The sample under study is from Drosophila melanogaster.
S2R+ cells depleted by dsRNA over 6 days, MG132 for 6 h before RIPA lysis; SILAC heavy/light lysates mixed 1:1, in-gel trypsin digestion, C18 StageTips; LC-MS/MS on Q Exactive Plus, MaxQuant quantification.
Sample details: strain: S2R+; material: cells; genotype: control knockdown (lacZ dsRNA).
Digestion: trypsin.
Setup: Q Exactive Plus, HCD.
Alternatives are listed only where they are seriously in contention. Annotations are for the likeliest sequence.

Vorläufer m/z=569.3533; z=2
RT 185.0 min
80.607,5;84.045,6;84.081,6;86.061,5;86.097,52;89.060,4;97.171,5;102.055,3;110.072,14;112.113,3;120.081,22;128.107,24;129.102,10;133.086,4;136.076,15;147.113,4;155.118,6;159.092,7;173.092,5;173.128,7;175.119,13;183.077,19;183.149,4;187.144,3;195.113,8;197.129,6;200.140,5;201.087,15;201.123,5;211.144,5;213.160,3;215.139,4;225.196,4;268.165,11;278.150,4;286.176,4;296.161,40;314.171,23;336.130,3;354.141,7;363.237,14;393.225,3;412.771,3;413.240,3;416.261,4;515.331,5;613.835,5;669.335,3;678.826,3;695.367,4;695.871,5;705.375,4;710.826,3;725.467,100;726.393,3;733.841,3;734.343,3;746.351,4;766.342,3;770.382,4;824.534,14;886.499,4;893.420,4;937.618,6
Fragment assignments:
- 86.061: a1
- 86.097: Imm-L/I
- 173.092: a2
- 173.128: int. SI-CO
- 175.119: y1
- 183.077: b2-H2O
- 183.149: int. PL-CO
- 197.129: int. VP
- 201.087: b2
- 201.123: int. SI
- 211.144: int. PL
- 213.160: int. IV
- 286.176: a3
- 296.161: b3-H2O
- 314.171: b3
- 363.237: y7^2+
- 412.771: y8^2+
- 413.240: b4
- 416.261: y4
- 515.331: y5
- 725.467: y7
- 824.534: y8
- 937.618: y9
Leading candidate: [Acetyl]-ASIVPLVAGLR - favoured, 80%; else something unlisted - outside chance, 20%
Observed mass: 1136.692 Da